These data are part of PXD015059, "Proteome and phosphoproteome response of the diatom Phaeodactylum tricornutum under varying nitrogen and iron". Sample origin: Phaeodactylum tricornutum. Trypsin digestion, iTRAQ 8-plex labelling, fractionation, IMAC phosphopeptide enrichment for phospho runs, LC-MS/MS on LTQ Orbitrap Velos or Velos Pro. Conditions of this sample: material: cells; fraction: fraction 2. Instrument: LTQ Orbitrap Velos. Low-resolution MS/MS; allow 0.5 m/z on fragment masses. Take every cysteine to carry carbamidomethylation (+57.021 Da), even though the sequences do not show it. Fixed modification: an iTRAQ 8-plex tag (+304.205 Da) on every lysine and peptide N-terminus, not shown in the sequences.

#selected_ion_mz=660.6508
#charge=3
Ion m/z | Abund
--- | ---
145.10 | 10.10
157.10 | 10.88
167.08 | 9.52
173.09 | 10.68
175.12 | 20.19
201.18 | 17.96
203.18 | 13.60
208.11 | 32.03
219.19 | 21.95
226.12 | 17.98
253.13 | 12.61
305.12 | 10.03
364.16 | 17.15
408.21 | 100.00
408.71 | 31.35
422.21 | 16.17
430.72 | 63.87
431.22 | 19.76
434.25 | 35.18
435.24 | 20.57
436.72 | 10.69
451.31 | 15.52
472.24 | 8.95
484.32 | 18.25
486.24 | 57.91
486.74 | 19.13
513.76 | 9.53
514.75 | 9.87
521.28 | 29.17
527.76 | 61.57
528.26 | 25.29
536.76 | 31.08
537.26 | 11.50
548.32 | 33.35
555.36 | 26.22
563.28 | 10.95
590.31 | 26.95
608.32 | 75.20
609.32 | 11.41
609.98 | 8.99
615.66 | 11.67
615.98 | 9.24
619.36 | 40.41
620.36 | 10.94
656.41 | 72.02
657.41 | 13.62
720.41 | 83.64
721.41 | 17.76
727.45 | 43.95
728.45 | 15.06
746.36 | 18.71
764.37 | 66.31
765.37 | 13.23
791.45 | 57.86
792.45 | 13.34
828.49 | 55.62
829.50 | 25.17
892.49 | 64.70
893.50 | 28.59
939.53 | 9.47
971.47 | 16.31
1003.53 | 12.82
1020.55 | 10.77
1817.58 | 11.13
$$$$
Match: FRSRGEDS[Phospho]P[Oxidation]P[Oxidation]IFR
Assignment confidence: 85%
Modifications: phosphorylation on S8, oxidation on P9 and oxidation on P10; Calculated monoisotopic mass: 1978.9569 Da; Error: -13.3 ppm; Neutral mass: 1978.931 Da
Ion assignments:
- b8-H3PO4(3+), 408.21
- b2, 608.32
- b10-H2O(2+) or y12(2+), 764.37
- y8-H2O(2+), 527.76
- y6, 828.49
- y4, 548.32
- y8(2+), 536.76
- b11-H3PO4(3+), 521.28
- b2-H2O, 590.31
- y6 isotope, 829.50
- y1, 175.12
- b2 isotope, 609.32
- y1-H2O, 157.10
- y2-NH3 or b2(2+), 305.12
- y7(2+), 472.24